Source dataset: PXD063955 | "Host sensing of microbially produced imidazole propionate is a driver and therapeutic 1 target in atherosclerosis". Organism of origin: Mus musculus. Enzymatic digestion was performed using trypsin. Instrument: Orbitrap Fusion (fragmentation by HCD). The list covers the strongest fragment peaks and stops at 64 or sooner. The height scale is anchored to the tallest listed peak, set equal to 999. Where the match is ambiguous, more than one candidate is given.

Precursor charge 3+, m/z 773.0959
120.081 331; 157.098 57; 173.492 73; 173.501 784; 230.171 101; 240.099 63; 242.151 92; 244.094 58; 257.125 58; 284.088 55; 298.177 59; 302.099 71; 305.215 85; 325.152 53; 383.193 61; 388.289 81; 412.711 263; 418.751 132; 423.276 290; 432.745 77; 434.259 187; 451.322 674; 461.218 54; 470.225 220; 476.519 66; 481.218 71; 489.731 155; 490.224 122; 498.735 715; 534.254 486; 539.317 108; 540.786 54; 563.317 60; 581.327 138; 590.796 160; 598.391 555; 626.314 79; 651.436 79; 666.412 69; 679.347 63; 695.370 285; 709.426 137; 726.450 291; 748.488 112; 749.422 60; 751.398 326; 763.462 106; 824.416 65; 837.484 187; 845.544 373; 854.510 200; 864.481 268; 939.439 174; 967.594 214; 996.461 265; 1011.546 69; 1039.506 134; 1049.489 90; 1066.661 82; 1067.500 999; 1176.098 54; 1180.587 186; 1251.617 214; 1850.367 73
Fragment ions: 451.322 (y1); 598.391 (y2); 726.450 (y3); 854.510 (y4); 967.594 (y5); 1066.661 (y6); 434.259 (b1); 581.327 (b2); 695.370 (b3); 824.416 (b4); 939.439 (b5); 996.461 (b6); 1067.500 (b7); 1180.587 (b8); 1251.617 (b9); 709.426 (y3-NH3); 837.484 (y4-NH3); 563.317 (b2-H2O); 1049.489 (b7-H2O); 1039.506 (a7); 242.151 (internal-LQ); 244.094 (internal-NE); 257.125 (internal-QQ); 284.088 (internal-EDG-H2O); 302.099 (internal-EDG); 120.081 (imm F); 305.215 (intact tag)
Peptide call: [+304.2071]-EFNEDGALAVLQQFK[+304.2071], 99%
Modified residues: a TMTpro tag on the N-terminus and a TMTpro tag on K15
Elemental formula: C93[13C]14H167N21[15N]4O31
Monoisotopic mass: 2316.2611 Da
Precursor mass error: +2.1 ppm
Intensity explained: 49%
Protein match: Heterogeneous nuclear ribonucleoprotein Q (Syncrip, Q7TMK9)
Protein positions: 67-81
Protein's organism: Mus musculus